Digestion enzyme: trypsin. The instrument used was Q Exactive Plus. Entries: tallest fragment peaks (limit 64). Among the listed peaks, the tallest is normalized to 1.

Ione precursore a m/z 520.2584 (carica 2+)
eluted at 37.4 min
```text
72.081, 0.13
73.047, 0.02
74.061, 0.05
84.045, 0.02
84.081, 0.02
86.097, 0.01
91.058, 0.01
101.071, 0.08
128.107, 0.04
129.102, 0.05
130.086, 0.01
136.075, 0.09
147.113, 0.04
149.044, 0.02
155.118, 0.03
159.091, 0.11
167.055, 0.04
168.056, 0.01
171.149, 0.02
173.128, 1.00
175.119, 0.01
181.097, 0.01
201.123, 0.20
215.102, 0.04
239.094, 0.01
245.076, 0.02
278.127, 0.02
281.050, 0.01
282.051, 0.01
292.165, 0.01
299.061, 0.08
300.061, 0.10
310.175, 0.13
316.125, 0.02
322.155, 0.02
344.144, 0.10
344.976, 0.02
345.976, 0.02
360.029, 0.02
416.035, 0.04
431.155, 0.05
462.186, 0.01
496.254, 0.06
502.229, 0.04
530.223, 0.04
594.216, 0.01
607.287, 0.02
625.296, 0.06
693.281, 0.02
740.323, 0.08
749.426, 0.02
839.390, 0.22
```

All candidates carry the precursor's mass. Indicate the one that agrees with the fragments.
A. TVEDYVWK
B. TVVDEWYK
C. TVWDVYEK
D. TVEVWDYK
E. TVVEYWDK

Answer: B, TVVDEWYK. Count of matched b and y ions: 3 for A, 7 for B, 4 for C, 4 for D and 4 for E.

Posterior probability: 99%
Fragment annotation: {"V immonium": 72.081, "a1+": 74.061, "E-H2O immonium": 84.045, "K-NH3 immonium": 84.081, "y1-H2O+": 129.102, "y1-NH3+": 130.086, "Y immonium": 136.075, "y1+": 147.113, "W immonium": 159.091, "a2+": 173.128, "b2+": 201.123, "internal-VD": 215.102, "internal-DE": 245.076, "y2-H2O+": 292.165, "y2+": 310.175, "internal-EW": 316.125, "internal-VDE": 344.144, "internal-DEW": 431.155, "y3+": 496.254, "internal-VDEW": 530.223, "internal-DEWY": 594.216, "y4-H2O+": 607.287, "y4+": 625.296, "y5+": 740.323, "y6+": 839.390}